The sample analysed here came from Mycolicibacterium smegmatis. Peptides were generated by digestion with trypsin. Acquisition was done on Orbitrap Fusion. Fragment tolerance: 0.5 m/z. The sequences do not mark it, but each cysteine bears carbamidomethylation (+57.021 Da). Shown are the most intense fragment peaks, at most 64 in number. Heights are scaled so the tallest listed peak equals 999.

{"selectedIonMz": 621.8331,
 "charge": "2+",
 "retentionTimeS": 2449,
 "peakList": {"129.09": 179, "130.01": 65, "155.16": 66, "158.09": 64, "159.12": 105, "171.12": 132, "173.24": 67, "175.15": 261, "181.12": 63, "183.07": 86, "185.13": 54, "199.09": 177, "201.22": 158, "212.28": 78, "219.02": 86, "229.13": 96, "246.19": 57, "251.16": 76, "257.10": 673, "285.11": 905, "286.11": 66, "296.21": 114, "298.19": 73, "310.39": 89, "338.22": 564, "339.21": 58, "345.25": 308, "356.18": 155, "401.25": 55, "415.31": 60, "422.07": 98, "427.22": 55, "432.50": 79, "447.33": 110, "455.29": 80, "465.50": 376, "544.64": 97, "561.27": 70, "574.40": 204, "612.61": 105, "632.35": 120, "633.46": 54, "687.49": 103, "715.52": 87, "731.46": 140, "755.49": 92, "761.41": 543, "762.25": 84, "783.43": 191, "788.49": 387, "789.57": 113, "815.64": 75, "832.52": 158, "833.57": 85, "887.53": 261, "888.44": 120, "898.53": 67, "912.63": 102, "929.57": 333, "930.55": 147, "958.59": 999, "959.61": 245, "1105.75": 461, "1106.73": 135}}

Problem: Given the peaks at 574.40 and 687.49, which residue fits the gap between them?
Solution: Peak-to-peak difference 113.09; matches leucine or isoleucine (L/I), residue mass 113.08.

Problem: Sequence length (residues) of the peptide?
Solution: 12 residues long.

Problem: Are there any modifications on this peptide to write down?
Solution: No, none.

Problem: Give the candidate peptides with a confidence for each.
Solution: HFAVTLGGDVAR
Confidence: 99%

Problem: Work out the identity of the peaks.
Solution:
158.09: y1-NH3
175.15: y1
229.13: y2-NH3
246.19: y2
257.10: a2
285.11: b2
338.22: b3-H2O
345.25: y3
356.18: b3
427.22: a4
455.29: b4
574.40: y6
687.49: y7
755.49: a8
783.43: b8
788.49: y8
789.57: y8 isotope
887.53: y9
888.44: y9 isotope
898.53: b9
958.59: y10
959.61: y10 isotope
1105.75: y11
1106.73: y11 isotope

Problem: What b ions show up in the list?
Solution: b2, b3, b4, b8 and b9.

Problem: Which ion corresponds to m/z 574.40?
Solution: mz=574.40; ion=y6; description=the last 6 residues (GGDVAR), charge 1+